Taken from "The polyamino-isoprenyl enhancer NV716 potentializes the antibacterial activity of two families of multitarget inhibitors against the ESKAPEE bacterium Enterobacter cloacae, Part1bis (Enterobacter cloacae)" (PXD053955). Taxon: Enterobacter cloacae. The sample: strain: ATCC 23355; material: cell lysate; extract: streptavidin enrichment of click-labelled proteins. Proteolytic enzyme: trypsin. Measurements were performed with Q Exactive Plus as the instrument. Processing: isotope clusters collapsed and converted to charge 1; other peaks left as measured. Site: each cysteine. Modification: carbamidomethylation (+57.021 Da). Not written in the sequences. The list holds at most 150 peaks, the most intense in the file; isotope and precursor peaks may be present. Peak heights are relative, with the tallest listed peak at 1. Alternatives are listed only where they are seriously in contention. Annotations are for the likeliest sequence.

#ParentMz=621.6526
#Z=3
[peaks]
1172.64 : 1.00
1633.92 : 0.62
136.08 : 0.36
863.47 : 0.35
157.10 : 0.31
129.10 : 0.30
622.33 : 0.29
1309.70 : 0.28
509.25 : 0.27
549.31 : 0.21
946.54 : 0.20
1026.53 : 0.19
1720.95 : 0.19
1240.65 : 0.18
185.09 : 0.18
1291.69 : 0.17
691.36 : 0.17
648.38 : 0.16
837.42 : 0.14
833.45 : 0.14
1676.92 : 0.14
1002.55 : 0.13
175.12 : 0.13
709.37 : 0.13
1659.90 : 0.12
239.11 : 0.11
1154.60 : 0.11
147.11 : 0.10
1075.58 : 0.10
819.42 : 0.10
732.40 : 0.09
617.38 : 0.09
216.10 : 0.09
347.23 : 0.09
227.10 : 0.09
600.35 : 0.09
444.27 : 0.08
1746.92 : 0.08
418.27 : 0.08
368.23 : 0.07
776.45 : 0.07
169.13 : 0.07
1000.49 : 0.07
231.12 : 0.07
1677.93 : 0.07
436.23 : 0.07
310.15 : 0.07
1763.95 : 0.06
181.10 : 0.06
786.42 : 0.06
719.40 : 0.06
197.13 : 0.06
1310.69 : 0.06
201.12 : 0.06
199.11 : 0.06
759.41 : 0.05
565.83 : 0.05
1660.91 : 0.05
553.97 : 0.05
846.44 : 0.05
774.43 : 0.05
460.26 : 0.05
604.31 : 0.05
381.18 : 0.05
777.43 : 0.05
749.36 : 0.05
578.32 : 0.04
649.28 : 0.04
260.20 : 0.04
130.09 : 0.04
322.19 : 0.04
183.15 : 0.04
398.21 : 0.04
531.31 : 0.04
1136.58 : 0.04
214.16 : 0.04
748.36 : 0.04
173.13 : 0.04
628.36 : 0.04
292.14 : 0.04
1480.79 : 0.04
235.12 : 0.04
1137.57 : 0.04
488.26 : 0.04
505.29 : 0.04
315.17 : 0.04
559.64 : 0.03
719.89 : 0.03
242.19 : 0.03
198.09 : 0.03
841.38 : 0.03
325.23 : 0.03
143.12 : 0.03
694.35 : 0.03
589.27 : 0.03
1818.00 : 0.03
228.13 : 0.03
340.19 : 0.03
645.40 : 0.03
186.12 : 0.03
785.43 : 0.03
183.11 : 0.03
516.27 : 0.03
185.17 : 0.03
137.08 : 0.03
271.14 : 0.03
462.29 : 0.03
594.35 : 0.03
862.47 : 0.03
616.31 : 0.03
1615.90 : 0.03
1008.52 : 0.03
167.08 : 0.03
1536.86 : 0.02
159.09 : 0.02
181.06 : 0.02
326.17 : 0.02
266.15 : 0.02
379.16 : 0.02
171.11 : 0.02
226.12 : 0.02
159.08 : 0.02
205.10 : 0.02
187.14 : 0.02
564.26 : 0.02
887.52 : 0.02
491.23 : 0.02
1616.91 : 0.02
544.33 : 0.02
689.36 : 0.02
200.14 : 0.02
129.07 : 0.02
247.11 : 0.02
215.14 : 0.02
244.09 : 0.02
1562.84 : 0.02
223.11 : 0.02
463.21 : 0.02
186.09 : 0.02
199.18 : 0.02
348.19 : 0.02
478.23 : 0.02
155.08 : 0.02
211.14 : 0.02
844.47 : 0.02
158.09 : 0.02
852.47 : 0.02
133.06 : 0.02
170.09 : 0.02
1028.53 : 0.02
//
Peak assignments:
- 147.11: y1
- 260.20: y2
- 347.23: y3
- 418.27: y4
- 549.31: y5
- 648.38: y6
- 863.47: y8
- 1026.53: y9
- 1154.60: y10
- 239.11: b2
- 310.15: b3
- 381.18: b4
- 509.25: b5
- 709.37: b7
- 837.42: b8
- 1000.49: b9
- 129.10: y1-H2O
- 130.09: y1-NH3
- 242.19: y2-H2O
- 201.12: y4-NH3 2+
- 266.15: y5-H2O 2+
- 759.41: y7-NH3
- 846.44: y8-NH3
- 1008.52: y9-H2O
- 1136.58: y10-H2O
- 292.14: b3-H2O
- 491.23: b5-H2O
- 691.36: b7-H2O
- 819.42: b8-H2O
- 271.14: internal AAQ
- 315.17: internal SQV
- 379.16: internal SQY
- 478.23: internal YSQV
- 136.08: immonium Y
- 137.08: immonium Y isotope
- 1137.57: y10-H2O isotope
Peptide candidates:
* THAAQLSQYSQVMASLK	99%
Chemical formula: C80H131N23O26S; Cleavages seen: 13 of 16; Protein: Chromosome partition protein MukB (mukB, A0A7H8UJE4); Residues: 1009-1025; Taxon: Enterobacter cloacae; Neutral mass: 1861.936 Da